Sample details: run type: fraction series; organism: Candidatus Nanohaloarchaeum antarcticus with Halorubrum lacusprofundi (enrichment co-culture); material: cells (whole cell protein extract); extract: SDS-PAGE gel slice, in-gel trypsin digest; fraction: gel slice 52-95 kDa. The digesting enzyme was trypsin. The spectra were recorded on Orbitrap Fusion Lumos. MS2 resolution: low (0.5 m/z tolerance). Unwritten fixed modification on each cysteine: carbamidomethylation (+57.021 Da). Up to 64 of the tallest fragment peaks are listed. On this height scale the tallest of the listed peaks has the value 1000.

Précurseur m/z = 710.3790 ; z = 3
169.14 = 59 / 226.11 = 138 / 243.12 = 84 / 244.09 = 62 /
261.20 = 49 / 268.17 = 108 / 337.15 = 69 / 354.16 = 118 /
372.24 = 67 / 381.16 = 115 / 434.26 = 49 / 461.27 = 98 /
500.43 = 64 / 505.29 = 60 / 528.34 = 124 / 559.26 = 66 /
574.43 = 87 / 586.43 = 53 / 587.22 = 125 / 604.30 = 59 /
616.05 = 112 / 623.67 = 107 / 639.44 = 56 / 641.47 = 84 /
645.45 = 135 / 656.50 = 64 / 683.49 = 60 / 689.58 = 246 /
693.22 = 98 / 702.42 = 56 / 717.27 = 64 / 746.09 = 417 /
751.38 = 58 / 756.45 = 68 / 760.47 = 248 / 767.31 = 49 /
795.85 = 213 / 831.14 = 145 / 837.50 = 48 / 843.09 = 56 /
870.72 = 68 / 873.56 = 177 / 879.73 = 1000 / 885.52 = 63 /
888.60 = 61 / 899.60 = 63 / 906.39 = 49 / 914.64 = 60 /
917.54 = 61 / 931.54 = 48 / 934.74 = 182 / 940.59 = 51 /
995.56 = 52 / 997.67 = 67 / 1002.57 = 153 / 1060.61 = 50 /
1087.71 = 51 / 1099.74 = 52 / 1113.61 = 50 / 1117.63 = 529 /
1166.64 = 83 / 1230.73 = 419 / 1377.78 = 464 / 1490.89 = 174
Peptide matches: {"ENQPAVLFIDEIDAIASKR": "near certain, 99%"}
Mods: none
Formula: C94H153N25O31
Monoisotopic mass: 2128.1164 Da
Error: -0.6 ppm
Explained intensity: 67%
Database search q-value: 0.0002
Fragment ions: 879.73 (y16²⁺) | 1117.63 (y10) | 1377.78 (y12) | 1230.73 (y11) | 746.09 (y13²⁺) | 760.47 (y7) | 689.58 (y12²⁺) | 795.85 (y14²⁺) | 934.74 (y17-H2O²⁺) | 873.56 (y8) | 1490.89 (y13) | 1002.57 (y9) | 831.14 (y15²⁺) | 226.11 (b2-H2O) | 645.45 (y6) | 354.16 (b3-H2O) | 616.05 (y11²⁺) | 623.67 (y17-H2O³⁺ or y17-NH3³⁺) | 461.27 (y4) | 574.43 (y5) | 559.26 (y10²⁺) | 899.60 (b8) | 639.44 (b6) | 995.56 (b9-NH3)